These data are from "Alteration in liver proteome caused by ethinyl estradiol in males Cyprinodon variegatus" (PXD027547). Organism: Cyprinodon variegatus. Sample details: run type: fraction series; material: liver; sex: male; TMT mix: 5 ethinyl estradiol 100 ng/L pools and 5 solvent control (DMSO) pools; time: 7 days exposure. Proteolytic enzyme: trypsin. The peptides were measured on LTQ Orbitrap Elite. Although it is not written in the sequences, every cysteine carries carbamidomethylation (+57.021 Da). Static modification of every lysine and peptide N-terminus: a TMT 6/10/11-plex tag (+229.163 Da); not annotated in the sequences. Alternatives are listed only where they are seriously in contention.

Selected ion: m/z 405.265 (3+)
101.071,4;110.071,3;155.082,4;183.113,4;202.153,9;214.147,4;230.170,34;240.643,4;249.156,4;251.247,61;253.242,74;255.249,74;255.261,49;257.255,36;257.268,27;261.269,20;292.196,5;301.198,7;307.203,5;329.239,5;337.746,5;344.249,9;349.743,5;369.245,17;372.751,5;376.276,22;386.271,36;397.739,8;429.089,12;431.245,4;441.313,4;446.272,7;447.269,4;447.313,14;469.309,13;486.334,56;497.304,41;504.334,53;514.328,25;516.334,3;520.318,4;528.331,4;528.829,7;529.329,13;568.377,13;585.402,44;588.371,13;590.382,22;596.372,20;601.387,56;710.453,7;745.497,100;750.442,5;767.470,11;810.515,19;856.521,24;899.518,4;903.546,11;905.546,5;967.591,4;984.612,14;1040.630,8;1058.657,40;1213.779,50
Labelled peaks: y1 = 376.28, y2 = 447.31, y3 = 504.33, y4 = 601.39, y4++ = 301.20, b1 = 386.27, b2 = 514.33, b3++ = 307.20, b4 = 710.45, b5 = 767.47, b2-NH3 = 497.30, b2-NH3++ = 249.16, b3-NH3 = 596.37, b5-NH3 = 750.44, a2 = 486.33, a3 = 585.40, precursor = 1213.78, Imm-Q = 101.07, intact tag = 230.17
Match: RQVPGAK (almost certain, 99%)
Modified residues: only the fixed ones
Theoretical neutral mass: 1212.7708 Da
Matched intensity: 39%
Bonds covered: 6 of 6
From protein: Sterol carrier protein 2 (A0A3Q2CYW3)
Observed mass: 1212.773 Da
Residues the ladder does not order: none